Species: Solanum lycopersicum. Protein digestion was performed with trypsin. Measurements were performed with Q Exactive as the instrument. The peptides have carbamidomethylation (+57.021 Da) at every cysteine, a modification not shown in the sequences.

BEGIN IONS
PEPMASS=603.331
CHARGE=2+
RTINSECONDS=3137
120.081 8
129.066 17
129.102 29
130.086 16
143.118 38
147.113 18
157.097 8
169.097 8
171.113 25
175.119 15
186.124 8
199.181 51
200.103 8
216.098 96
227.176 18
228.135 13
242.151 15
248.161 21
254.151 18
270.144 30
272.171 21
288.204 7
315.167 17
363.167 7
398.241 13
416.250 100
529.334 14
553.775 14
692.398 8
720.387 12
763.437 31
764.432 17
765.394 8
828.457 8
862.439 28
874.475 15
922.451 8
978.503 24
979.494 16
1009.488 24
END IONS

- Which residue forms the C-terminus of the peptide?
  Lysine, i.e. K.

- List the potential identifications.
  {"TNVQAYLPATK": "very strong"}

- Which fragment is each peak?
  416.250 -> y4 | 216.098 -> b2 | 763.437 -> y7 | 270.144 -> int. PAT | 129.102 -> y1-H2O | 248.161 -> y2 | 147.113 -> y1 | 315.167 -> b3 | 130.086 -> y1-NH3 | 874.475 -> y8-NH3 | 529.334 -> y5 | 228.135 -> int. VQ | 398.241 -> y4-H2O | 200.103 -> int. QA | 692.398 -> y6 | 169.097 -> int. PA | 363.167 -> int. QAY

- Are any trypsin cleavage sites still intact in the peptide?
  Missed sites: 0.